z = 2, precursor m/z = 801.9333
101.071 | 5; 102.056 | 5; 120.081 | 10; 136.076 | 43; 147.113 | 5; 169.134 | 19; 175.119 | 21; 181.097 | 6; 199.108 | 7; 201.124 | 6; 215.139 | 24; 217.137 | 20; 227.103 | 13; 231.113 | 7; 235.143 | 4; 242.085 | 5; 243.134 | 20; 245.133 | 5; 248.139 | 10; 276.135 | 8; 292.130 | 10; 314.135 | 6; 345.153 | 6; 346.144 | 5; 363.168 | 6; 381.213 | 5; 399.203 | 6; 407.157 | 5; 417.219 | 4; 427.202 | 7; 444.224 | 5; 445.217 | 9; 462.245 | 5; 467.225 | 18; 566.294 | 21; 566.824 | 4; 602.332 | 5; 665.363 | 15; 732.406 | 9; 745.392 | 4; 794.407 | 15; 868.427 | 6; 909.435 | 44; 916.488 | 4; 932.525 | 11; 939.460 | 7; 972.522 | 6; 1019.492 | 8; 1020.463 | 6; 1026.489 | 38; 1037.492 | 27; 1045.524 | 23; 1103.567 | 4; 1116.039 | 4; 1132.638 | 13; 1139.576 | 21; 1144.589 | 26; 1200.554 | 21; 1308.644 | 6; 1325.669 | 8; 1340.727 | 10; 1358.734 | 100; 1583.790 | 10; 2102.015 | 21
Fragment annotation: [(147.113, "y1"), (381.213, "y3"), (732.406, "y6"), (932.525, "y8"), (1132.638, "y10"), (566.824, "y10²⁺"), (1358.734, "y12"), (745.392, "y13²⁺"), (245.133, "b2"), (1340.727, "y12-H2O"), (217.137, "a2"), (314.135, "internal PES"), (102.056, "imm E"), (120.081, "imm F")]
Call: LMPESLTVHTLSFK
How sure: 99%
Mods: none
Elemental formula: C73H119N17O21S
Calculated mass: 1601.8487 Da
Precursor mass error: +2.1 ppm
Cleavages seen: 7 of 13
Protein: Oxygen-independent coproporphyrinogen-III oxidase-like protein HemZ (hemZ, Q796V8)
Protein positions: 355-368
Observed mass: 1601.852 Da

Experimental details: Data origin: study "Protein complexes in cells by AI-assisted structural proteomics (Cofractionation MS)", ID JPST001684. Species: Bacillus subtilis subsp. subtilis str. 168. Recorded for this sample: strain: 168. The proteins had been digested by trypsin. Instrument used: Q Exactive.